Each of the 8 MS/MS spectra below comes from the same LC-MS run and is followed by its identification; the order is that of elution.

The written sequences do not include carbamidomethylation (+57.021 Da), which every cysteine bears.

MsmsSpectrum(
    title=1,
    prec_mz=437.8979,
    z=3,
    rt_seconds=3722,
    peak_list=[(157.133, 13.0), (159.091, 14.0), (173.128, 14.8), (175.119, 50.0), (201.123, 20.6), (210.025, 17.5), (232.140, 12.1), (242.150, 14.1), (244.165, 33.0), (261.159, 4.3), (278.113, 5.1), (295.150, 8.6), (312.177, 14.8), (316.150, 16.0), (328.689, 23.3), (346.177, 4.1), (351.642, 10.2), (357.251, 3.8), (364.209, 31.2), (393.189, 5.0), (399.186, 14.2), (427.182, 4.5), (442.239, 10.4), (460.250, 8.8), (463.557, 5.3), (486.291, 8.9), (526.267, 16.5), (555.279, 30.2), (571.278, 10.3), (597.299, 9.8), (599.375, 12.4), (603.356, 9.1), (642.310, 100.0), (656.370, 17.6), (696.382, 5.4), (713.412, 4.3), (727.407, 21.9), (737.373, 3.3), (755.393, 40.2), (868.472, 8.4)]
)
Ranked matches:
1) LQSDIISGWHR 99%
Theoretical neutral mass: 1310.6731 Da
Fragment matches:
ion	m/z
y5	642.310
y1	175.119
y6	755.393
y4	555.279
internal IS	201.123
internal SDI	316.150
internal IS-CO	173.128
y2	312.177
b2	242.150
W immonium	159.091
y2-NH3	295.150
y7	868.472
b4-NH3	427.182

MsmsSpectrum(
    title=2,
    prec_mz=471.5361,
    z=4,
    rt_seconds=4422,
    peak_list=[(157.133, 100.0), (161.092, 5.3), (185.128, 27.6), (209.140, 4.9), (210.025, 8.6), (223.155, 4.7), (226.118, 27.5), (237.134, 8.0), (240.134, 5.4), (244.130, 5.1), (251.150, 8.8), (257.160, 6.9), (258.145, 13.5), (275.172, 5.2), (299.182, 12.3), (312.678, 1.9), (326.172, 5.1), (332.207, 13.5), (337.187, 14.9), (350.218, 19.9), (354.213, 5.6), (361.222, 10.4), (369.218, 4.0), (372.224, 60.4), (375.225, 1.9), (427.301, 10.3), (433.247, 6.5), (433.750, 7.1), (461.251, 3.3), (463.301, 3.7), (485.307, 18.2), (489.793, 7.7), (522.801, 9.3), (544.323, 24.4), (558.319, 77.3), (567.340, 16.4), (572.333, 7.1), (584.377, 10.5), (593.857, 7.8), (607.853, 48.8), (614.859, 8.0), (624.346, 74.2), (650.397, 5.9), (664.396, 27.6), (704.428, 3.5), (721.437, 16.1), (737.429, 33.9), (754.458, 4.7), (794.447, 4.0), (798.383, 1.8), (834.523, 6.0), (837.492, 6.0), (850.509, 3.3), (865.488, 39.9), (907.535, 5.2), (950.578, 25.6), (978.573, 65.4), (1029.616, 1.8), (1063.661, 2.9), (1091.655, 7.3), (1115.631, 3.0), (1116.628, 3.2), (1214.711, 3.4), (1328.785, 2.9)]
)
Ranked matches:
1) ALAARPLDIQLHVLPQK 90%
Theoretical neutral mass: 1882.1153 Da
Fragment matches:
ion	m/z
a2	157.133
y3	372.224
b2	185.128
internal LHV	350.218
y4	485.307
y6	721.437
y2-NH3	258.145
internal AAR	299.182
y5	584.377
y6^2	361.222
y2-H2O	257.160
y7	834.523
y3-H2O	354.213
y2	275.172
internal PLD	326.172
internal LHVL	463.301

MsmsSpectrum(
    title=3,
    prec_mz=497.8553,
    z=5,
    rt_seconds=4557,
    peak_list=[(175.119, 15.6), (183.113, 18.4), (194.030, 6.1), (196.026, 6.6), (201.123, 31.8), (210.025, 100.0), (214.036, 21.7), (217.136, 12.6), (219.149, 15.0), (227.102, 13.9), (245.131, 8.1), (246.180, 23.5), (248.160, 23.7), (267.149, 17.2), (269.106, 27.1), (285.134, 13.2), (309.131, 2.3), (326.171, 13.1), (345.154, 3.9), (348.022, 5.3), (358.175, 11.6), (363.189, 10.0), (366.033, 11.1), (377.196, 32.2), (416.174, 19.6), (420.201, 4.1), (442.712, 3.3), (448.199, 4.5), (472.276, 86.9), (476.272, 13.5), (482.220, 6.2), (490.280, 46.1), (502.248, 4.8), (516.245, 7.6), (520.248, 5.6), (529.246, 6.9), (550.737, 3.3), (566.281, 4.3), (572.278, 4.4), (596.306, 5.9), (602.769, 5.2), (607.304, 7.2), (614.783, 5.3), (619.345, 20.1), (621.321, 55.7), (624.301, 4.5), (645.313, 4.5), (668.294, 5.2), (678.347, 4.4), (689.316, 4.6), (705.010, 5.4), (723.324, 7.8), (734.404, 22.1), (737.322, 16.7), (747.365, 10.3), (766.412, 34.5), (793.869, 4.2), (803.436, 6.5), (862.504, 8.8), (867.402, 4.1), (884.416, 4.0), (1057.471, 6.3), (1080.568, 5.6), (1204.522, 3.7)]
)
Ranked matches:
1) VFKGNHYFHFQSMKIMLMAR 90%
Theoretical neutral mass: 2484.2381 Da
Fragment matches:
ion	m/z
y5	621.321
y4	490.280
y3	377.196
y6	734.404
y1	175.119
a2	219.149
b18^3	747.365
y7	862.504
y10-NH3^2	596.306
y9	1080.568
internal HYF	448.199
y11^2	678.347
internal GNH	309.131

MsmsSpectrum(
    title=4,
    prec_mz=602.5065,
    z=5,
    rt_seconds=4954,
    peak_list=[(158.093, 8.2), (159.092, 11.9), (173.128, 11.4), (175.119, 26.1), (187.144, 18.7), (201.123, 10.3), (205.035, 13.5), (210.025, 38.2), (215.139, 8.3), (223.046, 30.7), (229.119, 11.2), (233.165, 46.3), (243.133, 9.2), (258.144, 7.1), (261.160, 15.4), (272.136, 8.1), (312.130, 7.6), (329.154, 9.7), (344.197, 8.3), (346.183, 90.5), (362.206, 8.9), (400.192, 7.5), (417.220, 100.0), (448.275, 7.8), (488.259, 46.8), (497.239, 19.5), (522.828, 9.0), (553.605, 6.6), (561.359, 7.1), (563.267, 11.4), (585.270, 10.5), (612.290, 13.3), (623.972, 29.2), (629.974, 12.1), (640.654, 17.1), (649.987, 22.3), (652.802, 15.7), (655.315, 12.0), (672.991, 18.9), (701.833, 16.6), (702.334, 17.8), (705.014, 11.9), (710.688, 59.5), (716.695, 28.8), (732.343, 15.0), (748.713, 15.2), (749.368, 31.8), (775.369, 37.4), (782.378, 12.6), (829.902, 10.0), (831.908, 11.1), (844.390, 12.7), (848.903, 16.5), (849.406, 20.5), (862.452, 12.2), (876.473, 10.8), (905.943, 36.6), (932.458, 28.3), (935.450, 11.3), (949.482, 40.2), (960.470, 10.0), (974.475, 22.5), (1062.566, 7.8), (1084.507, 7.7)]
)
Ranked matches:
1) IFTLNHSMRPHNDVFHISIFNAAGNR 90%
Theoretical neutral mass: 3007.4988 Da
Fragment matches:
ion	m/z
y4	417.220
y3	346.183
y5	488.259
a2	233.165
y9	949.482
y7	749.368
y9-NH3	932.458
y1	175.119
internal TL-CO	187.144
b2	261.160
y7-NH3	732.343
b13^2	782.378
y8	862.452
internal IS-CO	173.128
b14^2	831.908
y6-NH3	585.270
internal IS	201.123
y3-NH3	329.154
b3	362.206
internal TL	215.139
b3-H2O	344.197
y1-NH3	158.093
y2-NH3	272.136
y10	1062.566
y4-NH3	400.192

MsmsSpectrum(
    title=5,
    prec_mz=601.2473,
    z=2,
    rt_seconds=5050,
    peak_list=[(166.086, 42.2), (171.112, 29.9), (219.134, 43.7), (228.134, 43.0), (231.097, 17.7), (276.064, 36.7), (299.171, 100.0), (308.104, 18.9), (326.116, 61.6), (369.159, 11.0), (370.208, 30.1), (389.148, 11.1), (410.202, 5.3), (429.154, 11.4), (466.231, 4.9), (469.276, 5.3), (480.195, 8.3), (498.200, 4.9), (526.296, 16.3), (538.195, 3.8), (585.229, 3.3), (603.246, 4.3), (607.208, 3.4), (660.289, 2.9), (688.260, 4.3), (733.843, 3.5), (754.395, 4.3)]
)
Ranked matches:
1) GLQMETTDCF 99%
Theoretical neutral mass: 1200.4791 Da
Fragment matches:
ion	m/z
b3	299.171
y2	326.116
y1	166.086
internal DC	276.064
b2	171.112
y2-H2O	308.104
internal ET	231.097
internal QME	389.148

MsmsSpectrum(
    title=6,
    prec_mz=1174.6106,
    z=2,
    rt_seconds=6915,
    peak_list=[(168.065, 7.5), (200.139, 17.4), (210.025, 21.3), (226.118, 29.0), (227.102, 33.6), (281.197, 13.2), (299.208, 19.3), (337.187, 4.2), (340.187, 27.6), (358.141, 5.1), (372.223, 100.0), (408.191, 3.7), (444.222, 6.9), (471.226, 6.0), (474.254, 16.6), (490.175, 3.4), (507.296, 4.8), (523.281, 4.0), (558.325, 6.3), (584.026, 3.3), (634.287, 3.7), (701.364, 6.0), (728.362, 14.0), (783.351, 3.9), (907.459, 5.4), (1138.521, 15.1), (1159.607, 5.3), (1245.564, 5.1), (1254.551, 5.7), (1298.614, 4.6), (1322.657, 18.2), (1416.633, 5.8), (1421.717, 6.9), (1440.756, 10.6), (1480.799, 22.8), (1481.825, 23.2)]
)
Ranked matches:
1) AKVPEIMSAVYMEDILSVPQK 90%
Theoretical neutral mass: 2347.2167 Da
Fragment matches:
ion	m/z
y3	372.223
internal PEI	340.187
b3	299.208
y11	1322.657
b2	200.139
b3-H2O	281.197
y12	1421.717
y5	558.325
internal PEIM	471.226
y10	1159.607
b5-H2O	507.296

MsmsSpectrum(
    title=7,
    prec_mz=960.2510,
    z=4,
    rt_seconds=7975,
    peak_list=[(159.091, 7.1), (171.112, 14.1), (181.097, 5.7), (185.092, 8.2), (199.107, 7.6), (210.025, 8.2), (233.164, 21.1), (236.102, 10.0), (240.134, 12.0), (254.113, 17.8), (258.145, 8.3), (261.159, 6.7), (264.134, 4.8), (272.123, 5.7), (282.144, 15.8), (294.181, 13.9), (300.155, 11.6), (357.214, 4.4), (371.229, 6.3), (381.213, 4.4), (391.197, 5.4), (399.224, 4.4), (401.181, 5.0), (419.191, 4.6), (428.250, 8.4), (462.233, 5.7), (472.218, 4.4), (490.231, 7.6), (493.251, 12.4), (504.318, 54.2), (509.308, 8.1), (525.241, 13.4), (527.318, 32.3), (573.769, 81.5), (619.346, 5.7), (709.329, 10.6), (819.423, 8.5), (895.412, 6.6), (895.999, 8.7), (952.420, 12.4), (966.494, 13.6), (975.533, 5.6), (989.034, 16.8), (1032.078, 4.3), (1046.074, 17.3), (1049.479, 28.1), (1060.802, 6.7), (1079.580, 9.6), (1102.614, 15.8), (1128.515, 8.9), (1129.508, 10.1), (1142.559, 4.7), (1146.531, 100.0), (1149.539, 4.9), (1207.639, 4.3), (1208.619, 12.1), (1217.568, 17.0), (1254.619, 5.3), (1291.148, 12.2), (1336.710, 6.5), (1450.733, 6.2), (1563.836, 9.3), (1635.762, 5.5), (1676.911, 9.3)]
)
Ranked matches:
1) AVEKVPVLLGVTNHEFGWILPSSFAPPGWSEGFNR 90%
Theoretical neutral mass: 3836.9679 Da
Fragment matches:
ion	m/z
y10	1146.531
y10^2	573.769
b5	527.318
y9	1049.479
internal PSS-H2O	254.113
y11	1217.568
b18^2	989.034
b3-H2O	282.144
b2	171.112
y9^2	525.241
y4	493.251
y8	952.420
internal EK-H2O	240.134
b3	300.155
y6	709.329
y10-NH3	1129.508
y10-H2O	1128.515
b17^2	895.999
b4	428.250
internal EK	258.145
internal PS	185.092
b5-H2O	509.308
internal PSSFA	490.231
W immonium	159.091
y7	895.412
internal LGVT	371.229
internal PSS	272.123
y15	1635.762
internal PSSF	419.191
internal VEK	357.214

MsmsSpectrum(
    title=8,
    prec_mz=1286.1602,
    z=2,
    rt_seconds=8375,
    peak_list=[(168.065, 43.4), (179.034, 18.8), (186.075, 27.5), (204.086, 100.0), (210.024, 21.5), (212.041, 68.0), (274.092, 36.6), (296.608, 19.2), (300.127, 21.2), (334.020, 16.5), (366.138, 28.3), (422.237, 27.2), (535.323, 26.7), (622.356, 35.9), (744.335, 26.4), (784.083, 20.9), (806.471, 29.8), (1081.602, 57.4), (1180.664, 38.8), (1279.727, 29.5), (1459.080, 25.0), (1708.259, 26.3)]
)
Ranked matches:
1) ANGQFGNTQCTIVVFQALSLFQK 90%
Theoretical neutral mass: 2570.2951 Da
Fragment matches:
ion	m/z
y9	1081.602
y10	1180.664
y5	622.356
y7	806.471
y11	1279.727
y3	422.237
y4	535.323
internal NGQ	300.127

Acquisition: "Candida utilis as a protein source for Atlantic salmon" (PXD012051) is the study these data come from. Sampled organism(s): Salmo salar. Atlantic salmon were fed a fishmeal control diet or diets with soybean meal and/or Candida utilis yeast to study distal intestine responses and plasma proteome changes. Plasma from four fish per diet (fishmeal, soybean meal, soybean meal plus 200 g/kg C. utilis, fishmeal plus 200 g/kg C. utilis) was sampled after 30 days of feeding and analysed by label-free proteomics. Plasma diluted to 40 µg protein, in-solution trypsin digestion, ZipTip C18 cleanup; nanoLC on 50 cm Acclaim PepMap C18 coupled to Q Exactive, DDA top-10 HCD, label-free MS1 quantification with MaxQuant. Sample conditions: material: blood plasma. The digestion used trypsin. The mass spectrometer was Q Exactive.